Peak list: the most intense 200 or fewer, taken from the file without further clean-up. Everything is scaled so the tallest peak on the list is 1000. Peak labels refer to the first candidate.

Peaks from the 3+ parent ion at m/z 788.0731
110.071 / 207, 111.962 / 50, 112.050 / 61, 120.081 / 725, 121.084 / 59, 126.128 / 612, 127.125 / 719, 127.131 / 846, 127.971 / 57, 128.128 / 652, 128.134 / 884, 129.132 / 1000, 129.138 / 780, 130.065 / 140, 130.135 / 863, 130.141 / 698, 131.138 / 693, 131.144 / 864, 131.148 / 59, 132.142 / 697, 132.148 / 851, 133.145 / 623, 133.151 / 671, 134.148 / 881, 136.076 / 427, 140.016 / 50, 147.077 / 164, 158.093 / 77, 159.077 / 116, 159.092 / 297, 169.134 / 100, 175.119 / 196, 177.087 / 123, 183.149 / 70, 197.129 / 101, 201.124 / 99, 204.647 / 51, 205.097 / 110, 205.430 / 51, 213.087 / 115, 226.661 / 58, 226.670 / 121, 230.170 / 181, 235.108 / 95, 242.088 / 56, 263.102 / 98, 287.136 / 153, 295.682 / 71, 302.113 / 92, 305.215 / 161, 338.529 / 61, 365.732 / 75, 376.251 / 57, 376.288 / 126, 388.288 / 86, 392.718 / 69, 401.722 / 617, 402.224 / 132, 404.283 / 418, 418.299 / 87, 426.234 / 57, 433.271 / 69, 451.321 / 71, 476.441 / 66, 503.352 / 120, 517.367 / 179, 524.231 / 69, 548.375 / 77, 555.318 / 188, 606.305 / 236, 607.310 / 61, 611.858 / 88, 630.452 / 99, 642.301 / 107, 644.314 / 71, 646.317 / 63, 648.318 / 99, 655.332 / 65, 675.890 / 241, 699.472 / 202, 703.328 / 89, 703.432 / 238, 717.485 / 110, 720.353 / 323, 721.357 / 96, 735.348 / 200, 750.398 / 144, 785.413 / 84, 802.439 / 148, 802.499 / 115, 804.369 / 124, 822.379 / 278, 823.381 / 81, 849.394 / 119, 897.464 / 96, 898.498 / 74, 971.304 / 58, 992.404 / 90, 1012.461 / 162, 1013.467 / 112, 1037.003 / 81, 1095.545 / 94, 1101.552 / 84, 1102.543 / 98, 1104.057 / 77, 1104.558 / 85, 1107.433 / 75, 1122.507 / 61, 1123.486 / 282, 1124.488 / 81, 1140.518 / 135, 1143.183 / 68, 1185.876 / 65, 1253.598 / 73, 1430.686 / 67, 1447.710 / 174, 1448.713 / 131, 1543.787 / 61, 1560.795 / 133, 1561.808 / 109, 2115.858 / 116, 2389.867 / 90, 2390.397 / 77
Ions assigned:
| m/z | ion |
|---|---|
| 175.119 | y1 +R |
| 524.231 | y4 +LC(+45.99)S |
| 720.353 | y6 +PV |
| 849.394 | y7 +E |
| 1012.461 | y8 +Y |
| 1140.518 | y9 +Q |
| 1253.598 | y10 +I |
| 1447.710 | y12 +PP |
| 1560.795 | y13 +L |
| 295.682 | b2^2 +(+304.21)-ER |
| 802.439 | b4 +PD |
| 401.722 | b4^2 |
| 555.318 | b7^2 +LPP |
| 611.858 | b8^2 +I |
| 675.890 | b9^2 +Q |
| 158.093 | y1-NH3 |
| 703.328 | y6-NH3 |
| 1122.507 | y9-H2O |
| 1123.486 | y9-NH3 |
| 1430.686 | y12-NH3 |
| 785.413 | b4-NH3 |
| 392.718 | b4-H2O^2 |
| 898.498 | b5-NH3 |
| 136.076 | Imm-Y |
| 305.215 | tag ion |
| 126.128 | reporter ion |
| 127.125 | reporter ion |
| 127.131 | reporter ion |
| 128.128 | reporter ion |
| 128.134 | reporter ion |
| 129.132 | reporter ion |
| 129.138 | reporter ion |
| 130.135 | reporter ion |
| 130.141 | reporter ion |
| 131.138 | reporter ion |
| 131.144 | reporter ion |
| 131.148 | reporter ion |
| 132.142 | reporter ion |
| 132.148 | reporter ion |
| 133.145 | reporter ion |
| 133.151 | reporter ion |
| 134.148 | reporter ion |
| 402.224 | b4^2 iso1 |
| 721.357 | y6 iso1 |
| 1013.467 | y8 iso1 |
| 1124.488 | y9-NH3 iso1 |
| 1448.713 | y12 iso1 |
| 1561.808 | y13 iso1 |
Top candidate: (+304.21)-ERPDLPPIQYEPVLC(+45.99)SR
Assignment confidence: confident, 98%
Modified residues: a TMTpro tag on the N-terminus and methylthio (MMTS) blocking on C15 | Chemical formula: C98[13C]7H169N25[15N]2O30S2 | Theoretical neutral mass: 2361.2146 Da | Protein match: Protein transport protein Sec23A (SEC23A, Q15436) | Position in protein: 47-63 | Observed mass: 2361.197 Da | Order taken from the database: E1-R2, P3-D4, P12-V13, L14-S16

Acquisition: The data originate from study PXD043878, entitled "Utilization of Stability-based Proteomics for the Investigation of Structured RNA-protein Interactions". Taxon: Homo sapiens. Experimental condition: strain: LNCaP; material: nuclear lysate. The sample was digested using trypsin. Note that the data were acquired on Orbitrap Exploris 480 with HCD fragmentation.